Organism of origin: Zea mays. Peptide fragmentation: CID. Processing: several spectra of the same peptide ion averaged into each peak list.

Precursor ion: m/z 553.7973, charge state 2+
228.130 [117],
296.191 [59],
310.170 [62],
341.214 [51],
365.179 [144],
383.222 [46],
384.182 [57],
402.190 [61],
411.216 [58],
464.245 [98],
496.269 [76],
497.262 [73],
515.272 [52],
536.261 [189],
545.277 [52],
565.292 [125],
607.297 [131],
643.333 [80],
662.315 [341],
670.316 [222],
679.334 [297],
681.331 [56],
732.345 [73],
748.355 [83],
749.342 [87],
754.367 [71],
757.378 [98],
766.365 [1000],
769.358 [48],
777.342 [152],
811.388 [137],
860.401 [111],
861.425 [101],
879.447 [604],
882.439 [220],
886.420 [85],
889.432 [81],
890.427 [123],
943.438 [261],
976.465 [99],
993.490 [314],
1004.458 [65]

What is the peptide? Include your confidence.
{"LNISNTVMSK": "high"}

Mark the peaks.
{"y7": 766.365, "y8": 879.447, "y6-NH3": 662.315, "y9": 993.490, "y6": 679.334, "b9-NH3": 943.438, "y3": 365.179, "y5": 565.292, "b2": 228.130, "y8-H2O": 861.425, "y9-NH3": 976.465, "y4": 464.245, "y7-NH3": 749.342, "y7-H2O": 748.355, "b6": 643.333, "internal SNTV": 402.190, "b4-NH3": 411.216, "parent-NH3++": 545.277, "b3": 341.214}

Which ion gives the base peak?
m/z 766.365 is assigned as y7, that is, the last 7 residues (SNTVMSK), charge 1+.

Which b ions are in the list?
b2, b3 and b6.

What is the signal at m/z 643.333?
The signal at m/z 643.333 corresponds to b6, namely the first 6 residues (LNISNT), charge 1+.